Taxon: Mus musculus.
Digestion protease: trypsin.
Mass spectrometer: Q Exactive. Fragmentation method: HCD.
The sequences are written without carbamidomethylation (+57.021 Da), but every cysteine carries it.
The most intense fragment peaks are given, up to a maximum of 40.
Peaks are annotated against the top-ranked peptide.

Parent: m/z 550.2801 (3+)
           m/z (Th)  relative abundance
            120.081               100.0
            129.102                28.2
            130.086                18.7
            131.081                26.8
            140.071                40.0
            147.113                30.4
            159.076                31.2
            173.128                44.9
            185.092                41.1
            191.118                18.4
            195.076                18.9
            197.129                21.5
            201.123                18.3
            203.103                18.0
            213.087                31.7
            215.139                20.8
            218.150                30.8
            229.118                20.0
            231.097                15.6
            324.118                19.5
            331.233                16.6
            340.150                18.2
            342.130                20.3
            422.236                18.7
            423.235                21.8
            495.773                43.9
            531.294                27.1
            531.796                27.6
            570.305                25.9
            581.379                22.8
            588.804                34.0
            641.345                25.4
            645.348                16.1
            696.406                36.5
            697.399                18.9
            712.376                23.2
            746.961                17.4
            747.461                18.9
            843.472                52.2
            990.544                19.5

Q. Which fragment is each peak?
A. 147.113 y1; 218.150 y2; 331.233 y3; 581.379 y5; 696.406 y6; 843.472 y7; 422.236 y7 2+; 990.544 y8; 495.773 y8 2+; 531.294 y9 2+; 588.804 y10 2+; 645.348 y11 2+; 231.097 b2; 129.102 y1-H2O; 130.086 y1-NH3; 201.123 y2-NH3; 213.087 b2-H2O; 342.130 b3-H2O; 203.103 a2; 229.118 int. LD; 120.081 imm. F; 531.796 y9 2+ iso1

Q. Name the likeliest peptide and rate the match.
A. ETELDAFFDHLLAK - very high

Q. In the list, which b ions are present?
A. b2.

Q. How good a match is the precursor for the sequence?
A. The calculated m/z is 550.2788, so the error is +2.4 ppm.